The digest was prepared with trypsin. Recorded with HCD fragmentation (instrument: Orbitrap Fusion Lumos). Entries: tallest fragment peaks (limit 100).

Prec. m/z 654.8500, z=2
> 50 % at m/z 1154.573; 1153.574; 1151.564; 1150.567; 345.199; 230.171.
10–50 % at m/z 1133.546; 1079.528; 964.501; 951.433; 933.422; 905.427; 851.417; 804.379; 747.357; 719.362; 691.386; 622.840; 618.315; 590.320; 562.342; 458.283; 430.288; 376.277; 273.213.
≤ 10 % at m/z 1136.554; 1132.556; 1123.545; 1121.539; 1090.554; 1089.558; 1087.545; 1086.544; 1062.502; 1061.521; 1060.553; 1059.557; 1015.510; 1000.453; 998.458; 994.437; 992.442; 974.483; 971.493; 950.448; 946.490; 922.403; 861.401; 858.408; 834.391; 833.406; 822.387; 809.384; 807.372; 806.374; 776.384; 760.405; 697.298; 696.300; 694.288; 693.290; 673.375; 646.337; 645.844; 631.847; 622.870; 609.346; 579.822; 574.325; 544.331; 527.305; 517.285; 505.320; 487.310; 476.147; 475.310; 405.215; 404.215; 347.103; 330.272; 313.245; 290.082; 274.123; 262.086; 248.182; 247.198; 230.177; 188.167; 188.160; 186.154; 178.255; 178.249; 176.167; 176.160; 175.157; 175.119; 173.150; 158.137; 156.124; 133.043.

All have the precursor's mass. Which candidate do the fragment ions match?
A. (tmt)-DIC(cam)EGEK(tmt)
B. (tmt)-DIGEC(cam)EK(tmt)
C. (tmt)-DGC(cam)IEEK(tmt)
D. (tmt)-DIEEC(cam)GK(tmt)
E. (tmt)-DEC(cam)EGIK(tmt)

Choice A ((tmt)-DIC(cam)EGEK(tmt)). Matches (b and y ions) = 12 for A, 8 for B, 6 for C, 6 for D and 4 for E.

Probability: 99%
Peak assignments:
immonium C(cam)	133.043
intact tag	230.171
int(C(cam)E-CO)	262.086
int(IC(cam))	274.123
int(C(cam)E)	290.082
b1	345.199
int(C(cam)EG)	347.103
y1	376.277
a2	430.288
b2	458.283
int(C(cam)EGE)	476.147
y2-H2O	487.310
y2	505.320
y3-H2O	544.331
y3	562.342
a3	590.320
b3	618.315
prec-H2O 2+	645.844
prec-NH3 2+	646.337
y4-H2O	673.375
y4	691.386
a4	719.362
b4	747.357
a5	776.384
b5	804.379
y5-H2O	833.406
y5-NH3	834.391
y5	851.417
a6	905.427
b6	933.422
y6-H2O	946.490
y6	964.501